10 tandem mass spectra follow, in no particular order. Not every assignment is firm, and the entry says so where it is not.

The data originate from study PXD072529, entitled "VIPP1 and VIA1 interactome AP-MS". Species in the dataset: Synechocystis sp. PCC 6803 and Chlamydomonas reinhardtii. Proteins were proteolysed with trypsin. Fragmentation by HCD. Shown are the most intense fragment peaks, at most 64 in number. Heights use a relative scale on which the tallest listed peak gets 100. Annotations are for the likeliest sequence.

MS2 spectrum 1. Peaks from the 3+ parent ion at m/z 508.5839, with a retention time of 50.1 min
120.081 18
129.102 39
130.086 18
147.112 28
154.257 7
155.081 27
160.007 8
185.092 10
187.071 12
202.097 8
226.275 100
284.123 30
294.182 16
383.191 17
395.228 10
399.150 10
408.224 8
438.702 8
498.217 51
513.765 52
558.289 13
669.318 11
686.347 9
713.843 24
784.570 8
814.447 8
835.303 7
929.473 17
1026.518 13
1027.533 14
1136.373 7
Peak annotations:
ion	m/z
y1 +K	147.112
y2 +F	294.182
y3 +T	395.228
y4 +Y	558.289
y5 +Q	686.347
y6 +K	814.447
y7 +D	929.473
y8 +P	1026.518
y8++	513.765
y12++	713.843
b2 +PG	155.081
b3 +E	284.123
b4 +V	383.191
b5 +D	498.217
y1-H2O	129.102
y1-NH3	130.086
y5-NH3	669.318
internal GE	187.071
imm F	120.081
Top candidate: PGEVDPDKQYTFK (99%)
Modified residues: none | Molecular formula: C69H102N16O23 | Mass error: -0.3 ppm | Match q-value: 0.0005 | Protein's organism: Chlamydomonas reinhardtii

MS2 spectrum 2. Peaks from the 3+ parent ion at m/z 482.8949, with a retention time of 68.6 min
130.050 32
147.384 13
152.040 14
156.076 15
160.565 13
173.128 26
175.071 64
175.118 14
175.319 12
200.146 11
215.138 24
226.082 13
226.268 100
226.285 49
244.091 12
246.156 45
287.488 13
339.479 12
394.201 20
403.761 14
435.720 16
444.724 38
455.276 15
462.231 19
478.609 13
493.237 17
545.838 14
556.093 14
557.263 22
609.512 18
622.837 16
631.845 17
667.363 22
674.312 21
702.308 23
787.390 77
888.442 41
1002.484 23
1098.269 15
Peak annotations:
ion	m/z
y1 +R	175.118
y2 +A	246.156
y4 +SE	462.231
y6 +T[Dehydrated]E	674.312
y7 +L	787.390
y7++	394.201
y8 +T	888.442
y8++	444.724
y9 +N	1002.484
y8-H2O++	435.720
y9-NH3++	493.237
y10-H2O++	557.263
a2	175.071
internal TL	215.138
internal EN-H2O	226.082
internal EN	244.091
Top candidate: DSLENTLT[Dehydrated]ESEAR (65%); or DSLENTLTE[Dehydrated]SEAR (20%)

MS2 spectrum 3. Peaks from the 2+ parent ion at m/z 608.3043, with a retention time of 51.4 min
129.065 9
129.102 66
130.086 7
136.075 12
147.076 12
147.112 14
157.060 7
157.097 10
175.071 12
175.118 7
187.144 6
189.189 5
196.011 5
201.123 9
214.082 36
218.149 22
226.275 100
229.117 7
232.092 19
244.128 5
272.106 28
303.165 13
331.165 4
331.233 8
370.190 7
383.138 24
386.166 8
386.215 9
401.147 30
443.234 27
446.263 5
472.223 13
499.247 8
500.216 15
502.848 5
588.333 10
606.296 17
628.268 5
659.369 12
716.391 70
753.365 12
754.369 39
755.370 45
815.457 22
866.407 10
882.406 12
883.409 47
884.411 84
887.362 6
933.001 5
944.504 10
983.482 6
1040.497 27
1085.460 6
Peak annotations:
ion	m/z
y1 +K	147.112
y2 +A	218.149
y3 +I	331.233
y4 +D	446.263
y6 +AA	588.333
y7 +A	659.369
y8 +G	716.391
y9 +V	815.457
y10 +E	944.504
b2 +C[Pyro-carbamidomethyl]K	272.106
b3 +E	401.147
b4 +V	500.216
b6 +GA	628.268
y1-H2O	129.102
y1-NH3	130.086
y2-NH3	201.123
b3-H2O	383.138
a4	472.223
Top candidate: C[Pyro-carbamidomethyl]KEVGAAADIAK (75%)

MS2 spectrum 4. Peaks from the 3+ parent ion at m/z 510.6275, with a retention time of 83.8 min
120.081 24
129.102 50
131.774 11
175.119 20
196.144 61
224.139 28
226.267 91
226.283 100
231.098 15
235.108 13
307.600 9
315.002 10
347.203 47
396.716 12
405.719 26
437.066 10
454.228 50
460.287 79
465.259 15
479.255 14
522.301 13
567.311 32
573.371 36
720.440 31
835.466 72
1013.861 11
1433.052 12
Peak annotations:
ion	m/z
y1 +R	175.119
y3 +TA	347.203
y4 +L	460.287
y5 +L	573.371
y6 +F	720.440
y7 +D	835.466
b4	454.228
b5 +I	567.311
b7++ +KD	405.719
b8++ +F	479.255
b2-H2O	224.139
b7-H2O++	396.716
imm F	120.081
Top candidate: QIT[Dehydrated]EIKDFLLTAR (55%); or QITE[Dehydrated]IKDFLLTAR (15%)

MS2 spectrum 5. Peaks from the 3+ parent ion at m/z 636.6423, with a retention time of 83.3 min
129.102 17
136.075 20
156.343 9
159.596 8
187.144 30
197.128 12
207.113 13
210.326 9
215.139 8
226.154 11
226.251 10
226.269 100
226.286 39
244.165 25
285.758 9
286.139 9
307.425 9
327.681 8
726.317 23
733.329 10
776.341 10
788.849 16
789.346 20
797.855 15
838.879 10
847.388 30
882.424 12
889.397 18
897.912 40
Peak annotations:
ion	m/z
y2 +PK	244.165
y13++	733.329
y14++ +E	797.855
y15++ +V	847.388
y16++ +T	897.912
b2 +LT	215.139
y1-H2O	129.102
y2-H2O	226.154
y14-H2O++	788.849
y14-NH3++	789.346
y15-NH3++	838.879
y16-NH3++	889.397
b2-H2O	197.128
a2	187.144
internal VEG	286.139
Top candidate: LTVEGFSNPPLEEVNPK and a potassium ion in place of a proton (+37.956 Da), position not fixed by the fragments (40%)

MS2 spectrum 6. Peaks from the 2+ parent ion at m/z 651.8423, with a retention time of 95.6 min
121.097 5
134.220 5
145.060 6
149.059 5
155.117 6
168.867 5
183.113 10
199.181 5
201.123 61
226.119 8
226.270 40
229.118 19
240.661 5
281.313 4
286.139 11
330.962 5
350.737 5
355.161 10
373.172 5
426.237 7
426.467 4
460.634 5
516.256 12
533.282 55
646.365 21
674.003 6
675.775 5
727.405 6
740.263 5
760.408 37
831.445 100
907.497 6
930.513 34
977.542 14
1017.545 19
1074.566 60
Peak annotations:
ion	m/z
y4	533.282
y5 +L	646.365
y6 +N	760.408
y7 +A	831.445
y8 +V	930.513
y9 +S	1017.545
y10 +G	1074.566
b2 +N[Deamidated]L	229.118
b3 +G	286.139
b4 +S	373.172
y4-NH3	516.256
b4-H2O	355.161
a2	201.123
internal GS	145.060
Top candidate: N[Deamidated]LGSVANLPNFR (95%)
Modified residues: deamidation on N1 | Molecular formula: C57H91N17O18 | Mass error: -2.1 ppm | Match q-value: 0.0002 | Protein's organism: Chlamydomonas reinhardtii

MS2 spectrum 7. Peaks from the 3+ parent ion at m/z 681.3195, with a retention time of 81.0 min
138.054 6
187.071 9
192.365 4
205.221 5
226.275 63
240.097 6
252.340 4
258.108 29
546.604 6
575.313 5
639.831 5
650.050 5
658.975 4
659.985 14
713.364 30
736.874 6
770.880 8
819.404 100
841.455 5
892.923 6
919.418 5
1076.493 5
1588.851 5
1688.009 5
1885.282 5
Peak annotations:
ion	m/z
y9++	575.313
y10++ +E	639.831
y11++ +F	713.364
y12++ +D	770.880
y13++ +P	819.404
y14++ +M[Oxidation]	892.923
b2 +AD	187.071
b3 +A	258.108
b3-H2O	240.097
prec-CH4SO+++	659.985
Top candidate: ADAM[Oxidation]PDFEW[Trp->Kynurenin]TGPLRPYR (35%)

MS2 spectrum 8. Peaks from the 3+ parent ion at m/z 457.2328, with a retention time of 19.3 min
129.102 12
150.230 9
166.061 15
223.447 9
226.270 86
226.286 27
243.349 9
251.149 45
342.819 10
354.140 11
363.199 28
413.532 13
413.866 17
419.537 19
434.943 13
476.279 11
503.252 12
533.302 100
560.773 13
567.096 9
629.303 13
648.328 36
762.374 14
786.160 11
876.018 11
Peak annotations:
ion	m/z
y3 +STR	363.199
y4 +I	476.279
y5 +G	533.302
y6 +N[Deamidated]	648.328
y7 +N	762.374
y9++ +DK	503.252
y11+++ +HN	419.537
b2 +LH	251.149
Top candidate: LHNDKNN[Deamidated]GISTR (99%)
Modified residues: deamidation on N7 | Molecular formula: C55H92N20O21 | Mass error: +1.4 ppm | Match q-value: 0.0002 | Protein's organism: Chlamydomonas reinhardtii

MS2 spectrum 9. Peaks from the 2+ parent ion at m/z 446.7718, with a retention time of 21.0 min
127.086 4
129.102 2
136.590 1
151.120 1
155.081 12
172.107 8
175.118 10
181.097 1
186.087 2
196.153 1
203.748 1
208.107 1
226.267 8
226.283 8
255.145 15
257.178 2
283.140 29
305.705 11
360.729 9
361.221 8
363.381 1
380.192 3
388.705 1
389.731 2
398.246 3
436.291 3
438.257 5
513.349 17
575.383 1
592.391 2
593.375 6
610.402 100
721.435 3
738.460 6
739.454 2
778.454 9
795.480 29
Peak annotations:
ion	m/z
y1 +R	175.118
y4 +PLK	513.349
y4++	257.178
y5 +P	610.402
y5++	305.705
y6 +Q	738.460
y7 +G	795.480
y7++	398.246
b2 +PG	155.081
b3 +Q	283.140
b4 +P	380.192
y5-NH3	593.375
y6-NH3	721.435
y6-NH3++	361.221
y7-NH3	778.454
y7-NH3++	389.731
a2	127.086
a3	255.145
prec-NH3++	438.257
internal GQ	186.087
internal PPLK	436.291
Top candidate: PGQPPLKR (99%)
Modified residues: none | Molecular formula: C40H69N13O10 | Mass error: +0.0 ppm | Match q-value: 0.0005 | Protein's organism: Chlamydomonas reinhardtii

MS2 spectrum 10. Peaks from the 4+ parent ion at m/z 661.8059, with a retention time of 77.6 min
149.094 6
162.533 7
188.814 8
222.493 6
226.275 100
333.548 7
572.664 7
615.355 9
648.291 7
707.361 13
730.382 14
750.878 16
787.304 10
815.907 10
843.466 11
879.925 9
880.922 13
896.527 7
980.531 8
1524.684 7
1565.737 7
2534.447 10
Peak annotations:
ion	m/z
y6	615.355
y7 +D	730.382
y8 +L	843.466
y9 +H	980.531
y13++	707.361
y14++ +S	750.878
y16++ +EE	879.925
b8	787.304
Top candidate: LEGEGGEDVEESGW[Trp->Kynurenin]VSHLDGVQGVR (35%)